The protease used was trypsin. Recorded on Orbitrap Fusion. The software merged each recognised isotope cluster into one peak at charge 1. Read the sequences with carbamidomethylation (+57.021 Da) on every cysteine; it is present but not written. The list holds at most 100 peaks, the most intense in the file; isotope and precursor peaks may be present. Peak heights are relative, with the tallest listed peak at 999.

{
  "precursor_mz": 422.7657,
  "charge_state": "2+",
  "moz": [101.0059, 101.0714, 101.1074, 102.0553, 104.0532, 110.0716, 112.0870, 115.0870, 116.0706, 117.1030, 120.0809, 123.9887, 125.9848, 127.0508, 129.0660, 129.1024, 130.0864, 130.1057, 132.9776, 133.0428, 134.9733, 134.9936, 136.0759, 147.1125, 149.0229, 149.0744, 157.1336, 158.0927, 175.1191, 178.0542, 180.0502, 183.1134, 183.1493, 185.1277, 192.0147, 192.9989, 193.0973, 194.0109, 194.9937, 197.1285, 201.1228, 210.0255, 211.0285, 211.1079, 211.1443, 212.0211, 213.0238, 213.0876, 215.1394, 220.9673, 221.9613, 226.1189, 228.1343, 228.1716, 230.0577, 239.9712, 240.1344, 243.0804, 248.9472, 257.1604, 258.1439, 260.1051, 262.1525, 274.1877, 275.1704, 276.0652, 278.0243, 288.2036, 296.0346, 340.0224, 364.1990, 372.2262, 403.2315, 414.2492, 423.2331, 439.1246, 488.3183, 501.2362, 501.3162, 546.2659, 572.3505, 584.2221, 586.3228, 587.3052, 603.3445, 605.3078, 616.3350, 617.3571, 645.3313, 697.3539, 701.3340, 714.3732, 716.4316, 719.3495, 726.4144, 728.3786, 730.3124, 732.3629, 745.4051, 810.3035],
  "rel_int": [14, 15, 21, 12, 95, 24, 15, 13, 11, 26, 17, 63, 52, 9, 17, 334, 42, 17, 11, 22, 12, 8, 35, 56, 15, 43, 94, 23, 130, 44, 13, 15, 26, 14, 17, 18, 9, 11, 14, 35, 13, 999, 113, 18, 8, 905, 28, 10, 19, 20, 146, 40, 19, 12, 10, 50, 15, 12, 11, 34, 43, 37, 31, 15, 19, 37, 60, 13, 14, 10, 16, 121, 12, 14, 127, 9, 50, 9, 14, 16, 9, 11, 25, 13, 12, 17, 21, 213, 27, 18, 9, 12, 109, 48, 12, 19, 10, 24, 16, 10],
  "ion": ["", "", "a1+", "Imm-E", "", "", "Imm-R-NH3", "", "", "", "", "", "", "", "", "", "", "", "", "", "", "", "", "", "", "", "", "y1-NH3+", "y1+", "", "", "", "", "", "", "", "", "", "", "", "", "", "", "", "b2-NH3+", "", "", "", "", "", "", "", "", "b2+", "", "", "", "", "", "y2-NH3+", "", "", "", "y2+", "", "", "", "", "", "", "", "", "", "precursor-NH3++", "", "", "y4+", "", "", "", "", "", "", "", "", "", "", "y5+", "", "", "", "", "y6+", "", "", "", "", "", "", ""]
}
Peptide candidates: {"KVETIVR": "90%"}
Modifications: none
Formula: C37H69N11O11
Monoisotopic mass: 843.5178 Da
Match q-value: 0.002